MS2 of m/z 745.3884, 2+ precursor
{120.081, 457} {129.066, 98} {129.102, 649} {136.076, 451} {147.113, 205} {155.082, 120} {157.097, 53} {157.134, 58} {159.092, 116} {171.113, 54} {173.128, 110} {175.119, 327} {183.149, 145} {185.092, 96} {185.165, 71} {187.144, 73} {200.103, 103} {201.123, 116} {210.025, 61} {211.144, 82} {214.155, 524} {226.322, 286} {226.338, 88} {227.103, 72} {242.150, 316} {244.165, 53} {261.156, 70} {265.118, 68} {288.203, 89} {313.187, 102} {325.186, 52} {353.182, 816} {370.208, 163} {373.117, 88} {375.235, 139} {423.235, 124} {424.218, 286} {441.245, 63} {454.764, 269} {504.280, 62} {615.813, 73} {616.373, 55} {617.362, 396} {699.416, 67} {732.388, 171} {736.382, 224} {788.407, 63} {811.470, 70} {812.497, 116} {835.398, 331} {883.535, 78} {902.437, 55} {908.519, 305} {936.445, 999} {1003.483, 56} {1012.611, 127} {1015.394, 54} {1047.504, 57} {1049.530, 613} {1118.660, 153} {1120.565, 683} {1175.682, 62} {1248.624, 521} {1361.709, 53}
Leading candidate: QLQALTCDLESLR
Chance of being right: 99%
Close rivals: nothing close
Share of listed intensity explained: 59%
Cleavages seen: 12 of 12
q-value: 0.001
From protein: Glial fibrillary acidic protein (Gfap, P47819)
Residues: 286-298
Order not fixed by the main ion series: none
Interpreted peaks:
internal SL-CO 173.128
y1 175.119
internal QA 200.103
internal SL 201.123
a2 214.155
b2 242.150
y2 288.203
internal LQA 313.187
b3-NH3 353.182
b3 370.208
y3 375.235
b4-H2O 423.235
b4-NH3 424.218
b4 441.245
y4 504.280
y11-H2O^2+ 615.813
y5 617.362
y6 732.388
p-H2O^2+ 736.382
y7 835.398
y8 936.445
y9 1049.530
y10 1120.565
y11 1248.624
y12 1361.709

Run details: The specimen is from Rattus norvegicus. The sample: strain: Brown Norway; material: visual cortex. Proteins were cut into peptides with trypsin. The experiment used Orbitrap Exploris 480 as its mass spectrometer.